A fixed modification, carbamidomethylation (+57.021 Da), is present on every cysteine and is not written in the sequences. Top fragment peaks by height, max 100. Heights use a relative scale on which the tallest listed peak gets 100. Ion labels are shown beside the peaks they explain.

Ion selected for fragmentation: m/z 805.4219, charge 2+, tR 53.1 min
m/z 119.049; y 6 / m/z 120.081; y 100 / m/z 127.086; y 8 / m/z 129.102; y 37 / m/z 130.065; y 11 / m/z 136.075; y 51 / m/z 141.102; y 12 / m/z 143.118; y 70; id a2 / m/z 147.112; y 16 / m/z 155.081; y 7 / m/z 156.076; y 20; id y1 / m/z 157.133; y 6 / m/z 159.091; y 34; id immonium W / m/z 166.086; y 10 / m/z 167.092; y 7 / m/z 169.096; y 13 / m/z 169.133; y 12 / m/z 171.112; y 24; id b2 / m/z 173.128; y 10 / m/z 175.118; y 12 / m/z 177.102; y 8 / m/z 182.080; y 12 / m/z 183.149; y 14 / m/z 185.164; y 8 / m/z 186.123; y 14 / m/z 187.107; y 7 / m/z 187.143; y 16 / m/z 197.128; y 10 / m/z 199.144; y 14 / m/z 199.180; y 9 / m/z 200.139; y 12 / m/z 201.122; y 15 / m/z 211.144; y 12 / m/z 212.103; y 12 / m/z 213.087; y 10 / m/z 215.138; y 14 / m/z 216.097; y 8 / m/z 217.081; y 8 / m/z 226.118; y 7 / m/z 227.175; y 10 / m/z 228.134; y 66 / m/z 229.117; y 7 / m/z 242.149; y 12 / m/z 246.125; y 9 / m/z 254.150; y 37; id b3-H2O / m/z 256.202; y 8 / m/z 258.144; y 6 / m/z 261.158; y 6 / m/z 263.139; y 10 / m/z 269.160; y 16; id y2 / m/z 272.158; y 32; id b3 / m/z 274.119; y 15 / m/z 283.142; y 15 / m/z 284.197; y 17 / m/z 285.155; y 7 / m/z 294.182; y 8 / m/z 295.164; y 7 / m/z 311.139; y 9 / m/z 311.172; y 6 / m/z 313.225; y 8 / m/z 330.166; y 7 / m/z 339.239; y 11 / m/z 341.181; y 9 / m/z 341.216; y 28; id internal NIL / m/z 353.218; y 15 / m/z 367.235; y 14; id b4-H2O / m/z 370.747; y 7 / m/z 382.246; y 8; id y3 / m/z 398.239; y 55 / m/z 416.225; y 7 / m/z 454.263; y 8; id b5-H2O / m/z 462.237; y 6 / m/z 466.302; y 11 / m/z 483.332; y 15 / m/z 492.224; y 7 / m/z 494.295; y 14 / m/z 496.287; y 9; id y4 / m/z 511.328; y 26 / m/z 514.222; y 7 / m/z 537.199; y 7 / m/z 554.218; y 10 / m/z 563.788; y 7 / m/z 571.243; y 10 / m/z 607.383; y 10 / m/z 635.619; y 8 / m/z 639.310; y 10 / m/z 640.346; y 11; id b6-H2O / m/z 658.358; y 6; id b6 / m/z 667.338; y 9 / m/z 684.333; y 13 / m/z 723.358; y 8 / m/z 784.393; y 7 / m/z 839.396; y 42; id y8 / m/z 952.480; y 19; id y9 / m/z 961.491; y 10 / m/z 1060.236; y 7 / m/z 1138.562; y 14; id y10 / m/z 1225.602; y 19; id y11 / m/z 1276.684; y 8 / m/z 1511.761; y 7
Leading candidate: GLTLSWIGDGNNILH
How sure: 0.99
Modifications: none
Explained intensity: 28%
Bonds covered: 10 of 14
Peptide ends: one end was not made by the enzyme

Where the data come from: Conditions of this sample: material: liver. The protein sample was treated with trypsin for digestion. How were the ions fragmented? By HCD.